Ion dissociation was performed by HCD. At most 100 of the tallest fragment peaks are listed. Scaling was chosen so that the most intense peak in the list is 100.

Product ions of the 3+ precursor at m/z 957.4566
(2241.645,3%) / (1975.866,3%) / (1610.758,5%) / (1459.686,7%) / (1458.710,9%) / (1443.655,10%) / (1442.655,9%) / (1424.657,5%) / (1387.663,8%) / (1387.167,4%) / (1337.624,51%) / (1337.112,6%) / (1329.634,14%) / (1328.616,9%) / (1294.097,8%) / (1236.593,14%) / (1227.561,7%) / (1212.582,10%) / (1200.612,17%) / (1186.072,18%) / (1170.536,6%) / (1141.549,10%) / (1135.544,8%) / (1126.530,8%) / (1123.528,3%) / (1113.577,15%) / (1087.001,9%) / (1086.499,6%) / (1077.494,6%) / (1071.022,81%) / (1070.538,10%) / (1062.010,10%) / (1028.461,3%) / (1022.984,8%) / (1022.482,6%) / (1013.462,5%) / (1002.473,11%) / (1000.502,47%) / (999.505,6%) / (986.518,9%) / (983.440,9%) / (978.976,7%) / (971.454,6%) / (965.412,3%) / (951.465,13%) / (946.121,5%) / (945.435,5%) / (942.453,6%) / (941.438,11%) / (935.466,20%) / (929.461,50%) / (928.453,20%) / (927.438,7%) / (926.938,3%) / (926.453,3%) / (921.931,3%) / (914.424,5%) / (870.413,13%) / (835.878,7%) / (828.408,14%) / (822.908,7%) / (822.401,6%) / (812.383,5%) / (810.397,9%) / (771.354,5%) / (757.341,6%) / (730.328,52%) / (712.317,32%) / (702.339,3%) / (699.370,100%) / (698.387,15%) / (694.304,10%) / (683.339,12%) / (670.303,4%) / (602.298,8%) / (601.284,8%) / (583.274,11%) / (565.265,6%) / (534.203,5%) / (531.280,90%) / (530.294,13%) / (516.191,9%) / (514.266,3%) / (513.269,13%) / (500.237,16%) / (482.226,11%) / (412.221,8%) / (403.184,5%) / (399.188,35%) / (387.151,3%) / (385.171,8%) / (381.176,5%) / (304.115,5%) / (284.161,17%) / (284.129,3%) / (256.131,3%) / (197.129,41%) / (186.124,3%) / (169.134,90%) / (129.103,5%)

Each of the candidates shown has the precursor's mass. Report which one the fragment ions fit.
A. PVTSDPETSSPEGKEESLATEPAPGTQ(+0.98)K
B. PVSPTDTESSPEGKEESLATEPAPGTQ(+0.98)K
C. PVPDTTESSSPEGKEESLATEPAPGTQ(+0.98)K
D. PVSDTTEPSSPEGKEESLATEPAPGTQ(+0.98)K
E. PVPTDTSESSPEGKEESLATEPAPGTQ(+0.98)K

Answer: D, PVSDTTEPSSPEGKEESLATEPAPGTQ(+0.98)K.

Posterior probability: 99%
Annotated peaks:
- 531.280: y5
- 699.370: y7 +PA
- 828.408: y8 +E
- 929.461: y9 +T
- 1000.502: y10 +A
- 1113.577: y11 +L
- 1200.612: y12 +S
- 1458.710: y14 +EE
- 822.401: y16++ +GK
- 935.466: y18++ +PE
- 978.976: y19++ +S
- 1022.482: y20++ +S
- 1071.022: y21++ +P
- 1135.544: y22++ +E
- 1186.072: y23++ +T
- 1236.593: y24++ +T
- 1294.097: y25++ +D
- 1337.624: y26++ +S
- 1387.167: y27++ +V
- 197.129: b2 +PV
- 284.161: b3 +S
- 399.188: b4 +D
- 500.237: b5 +T
- 601.284: b6 +T
- 730.328: b7 +E
- 914.424: b9 +PS
- 1227.561: b12 +SPE
- 771.354: b15++ +GKE
- 835.878: b16++ +E
- 971.454: b19++ +SLA
- 1086.499: b21++ +TE
- 1170.536: b23++ +PA
- 129.103: y1-H2O
- 513.269: y5-H2O
- 810.397: y8-H2O
- 926.453: y18-H2O++
- 1062.010: y21-H2O++
- 1328.616: y26-H2O++
- 381.176: b4-H2O
- 482.226: b5-H2O
- 583.274: b6-H2O
- 712.317: b7-H2O
- 983.440: b10-H2O
- 926.938: b18-H2O++
- 1013.462: b20-NH3++
- 1077.494: b21-H2O++
- 1126.530: b22-NH3++
- 169.134: a2
- 951.465: p-H2O+++
- 186.124: internal GK
- 256.131: internal PGT
- 304.115: internal SDT
- 385.171: internal PGTQ(+0.98)
- 403.184: internal VSDT
- 412.221: internal PEGK
- 670.303: internal PEGKEE
- 822.908: y16++ M+1
- 1022.984: y20++ M+1
- 1087.001: b21++ M+1
- 1387.663: y27++ M+1